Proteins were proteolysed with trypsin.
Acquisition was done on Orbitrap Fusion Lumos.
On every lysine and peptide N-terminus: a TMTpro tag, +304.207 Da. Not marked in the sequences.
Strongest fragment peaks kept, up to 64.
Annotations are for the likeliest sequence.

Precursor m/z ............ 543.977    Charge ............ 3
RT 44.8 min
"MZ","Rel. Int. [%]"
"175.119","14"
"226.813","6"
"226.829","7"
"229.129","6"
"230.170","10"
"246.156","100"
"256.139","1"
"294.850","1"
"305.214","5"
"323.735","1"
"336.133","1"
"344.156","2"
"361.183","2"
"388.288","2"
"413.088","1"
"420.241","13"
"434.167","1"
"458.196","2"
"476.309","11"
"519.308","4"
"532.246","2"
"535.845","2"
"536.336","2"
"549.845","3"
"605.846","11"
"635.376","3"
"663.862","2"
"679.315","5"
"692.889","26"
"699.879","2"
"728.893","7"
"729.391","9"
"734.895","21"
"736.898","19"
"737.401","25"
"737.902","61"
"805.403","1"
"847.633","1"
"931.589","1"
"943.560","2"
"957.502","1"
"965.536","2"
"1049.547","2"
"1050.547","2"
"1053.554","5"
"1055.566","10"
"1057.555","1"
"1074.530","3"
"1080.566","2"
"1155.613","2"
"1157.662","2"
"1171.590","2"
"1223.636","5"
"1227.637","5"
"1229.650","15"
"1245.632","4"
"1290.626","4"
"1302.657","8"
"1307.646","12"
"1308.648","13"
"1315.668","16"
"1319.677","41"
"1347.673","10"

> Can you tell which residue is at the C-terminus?
Arginine, i.e. R.

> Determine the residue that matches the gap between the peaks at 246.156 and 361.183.
For a gap of 115.027, the match is aspartate (D), with residue mass 115.027.

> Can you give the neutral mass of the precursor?
Multiplying (m/z − 1.00728) by 3 gives a neutral mass of 1628.909 Da.

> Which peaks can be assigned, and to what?
ion	m/z
y1	175.119
y2	246.156
y3	361.183
y5	532.246
y6	679.315
y8²⁺	605.846
b1	420.241
b2	519.308
b3²⁺	476.309
b4²⁺	549.845
b6²⁺	635.376
b7²⁺	692.889
y2-NH3	229.129
y3-NH3	344.156
y4-NH3	458.196
int FGND	434.167
whole tag	305.214

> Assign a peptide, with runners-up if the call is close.
DVKFGNDAR (0.99)